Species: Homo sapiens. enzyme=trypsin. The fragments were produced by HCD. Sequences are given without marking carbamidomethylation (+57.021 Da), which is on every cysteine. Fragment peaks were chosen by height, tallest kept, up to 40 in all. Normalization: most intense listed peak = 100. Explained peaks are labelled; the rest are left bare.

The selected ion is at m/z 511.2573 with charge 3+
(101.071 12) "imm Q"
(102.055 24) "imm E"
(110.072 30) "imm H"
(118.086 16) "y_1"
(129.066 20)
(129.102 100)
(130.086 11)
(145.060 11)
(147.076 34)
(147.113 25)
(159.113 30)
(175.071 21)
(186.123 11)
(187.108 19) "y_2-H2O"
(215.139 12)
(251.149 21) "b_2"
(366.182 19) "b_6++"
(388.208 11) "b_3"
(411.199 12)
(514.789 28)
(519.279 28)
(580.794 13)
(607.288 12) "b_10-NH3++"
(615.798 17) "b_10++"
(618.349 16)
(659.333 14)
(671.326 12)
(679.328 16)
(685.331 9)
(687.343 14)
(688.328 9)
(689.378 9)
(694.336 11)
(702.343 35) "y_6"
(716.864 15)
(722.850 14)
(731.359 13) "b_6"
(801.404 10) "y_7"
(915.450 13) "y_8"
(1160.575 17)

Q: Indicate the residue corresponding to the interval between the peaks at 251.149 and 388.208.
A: The residue matching the gap of 137.059 is histidine (H), residue mass 137.059.

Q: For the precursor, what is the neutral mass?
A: Neutral mass: 1530.750 Da; formula: (m/z − 1.00728) × 3.

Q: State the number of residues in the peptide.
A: It contains 13 residues.

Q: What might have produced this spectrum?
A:
1. LHHTQNVERDPSV | 99%

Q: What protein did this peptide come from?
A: Rho GTPase-activating protein 32 (ARHGAP32, A7KAX9), residues 1991 to 2003.

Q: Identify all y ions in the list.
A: y1, y6, y7 and y8.

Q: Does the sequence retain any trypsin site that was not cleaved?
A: The number of missed sites is 1: after R9.